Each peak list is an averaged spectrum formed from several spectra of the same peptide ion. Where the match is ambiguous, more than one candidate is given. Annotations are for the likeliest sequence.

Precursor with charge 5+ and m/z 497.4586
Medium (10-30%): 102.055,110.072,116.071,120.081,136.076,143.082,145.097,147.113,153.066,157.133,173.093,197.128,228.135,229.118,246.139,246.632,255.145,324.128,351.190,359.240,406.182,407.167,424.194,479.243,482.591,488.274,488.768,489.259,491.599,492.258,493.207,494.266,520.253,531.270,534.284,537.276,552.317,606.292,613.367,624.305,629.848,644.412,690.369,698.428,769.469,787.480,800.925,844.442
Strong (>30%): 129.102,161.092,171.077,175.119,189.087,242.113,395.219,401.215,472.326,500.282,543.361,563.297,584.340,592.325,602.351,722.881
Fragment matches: 175.12: y1 | 359.24: y3 | 472.33: y4 | 543.36: y5 | 644.41: y6 | 629.85: y11^2+ | 722.88: y13^2+ | 800.93: y15^2+ | 534.28: y15^3+ | 844.44: y16^2+ | 563.30: y16^3+ | 424.19: b4 | 537.28: b5 | 624.31: b6 | 552.32: y10-18^2+ | 406.18: b4-18 | 407.17: b4-17 | 606.29: b6-18 | 324.13: int GEH | 102.06: imm E | 110.07: imm H | 120.08: imm F
Rank 1: QSHAISTASGVGEHFSDKTALIAR
Conf.: 0.99
PTMs: none; Molecular formula: C106H171N33O36; Backbone bonds with an ion: 12 of 23; Residues whose order the peaks leave open: Q1-A4, T7-A8, G10-V11, G12-E13, H14-K18, I22-A23

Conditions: In terms of species, the sample is from Escherichia coli. Peptide fragmentation: HCD.